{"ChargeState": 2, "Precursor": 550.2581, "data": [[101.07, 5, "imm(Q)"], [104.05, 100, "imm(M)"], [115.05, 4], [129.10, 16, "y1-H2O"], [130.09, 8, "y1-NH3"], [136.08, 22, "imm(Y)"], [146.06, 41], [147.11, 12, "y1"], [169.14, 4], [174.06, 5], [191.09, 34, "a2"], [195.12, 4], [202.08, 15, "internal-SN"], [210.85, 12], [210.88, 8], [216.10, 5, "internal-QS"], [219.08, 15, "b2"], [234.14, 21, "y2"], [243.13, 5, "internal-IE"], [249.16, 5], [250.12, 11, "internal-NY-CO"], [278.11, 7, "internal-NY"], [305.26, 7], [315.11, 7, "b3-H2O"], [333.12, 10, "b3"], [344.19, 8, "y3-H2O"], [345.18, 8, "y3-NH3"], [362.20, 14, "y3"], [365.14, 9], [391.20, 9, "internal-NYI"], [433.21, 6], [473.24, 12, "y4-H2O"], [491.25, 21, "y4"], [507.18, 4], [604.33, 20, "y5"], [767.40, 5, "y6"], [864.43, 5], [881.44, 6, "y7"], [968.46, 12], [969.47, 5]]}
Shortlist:
* MSNYIEQSK	confident, 99%
Calculated monoisotopic mass: 1098.5016 Da; Mass error: +0.1 ppm; Bonds covered: 7 of 8; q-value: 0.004; Protein match: Polyhydroxyalkanoate synthesis repressor PhaR (phaR, Q0KBP6); Organism: Cupriavidus necator; Specificity: one end was not made by the enzyme

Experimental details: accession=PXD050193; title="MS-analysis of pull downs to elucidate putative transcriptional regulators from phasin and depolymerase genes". The analysed material came from Cupriavidus necator H16. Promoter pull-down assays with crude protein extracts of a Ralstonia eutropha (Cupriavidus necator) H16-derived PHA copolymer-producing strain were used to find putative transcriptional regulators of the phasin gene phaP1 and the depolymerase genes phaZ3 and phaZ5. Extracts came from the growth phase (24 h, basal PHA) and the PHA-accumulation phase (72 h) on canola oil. The sample: strain: Re2058/pCB113 (derived from H16); material: promoter pull-down eluate from crude protein extract; medium: mineral salts medium with canola oil and urea; treatment: promoter DNA pull-down. Enzyme used for proteolysis: trypsin. Instrument used: Q Exactive HF. Fragment peaks have been charge-reduced to 1+ wherever their charge could be determined.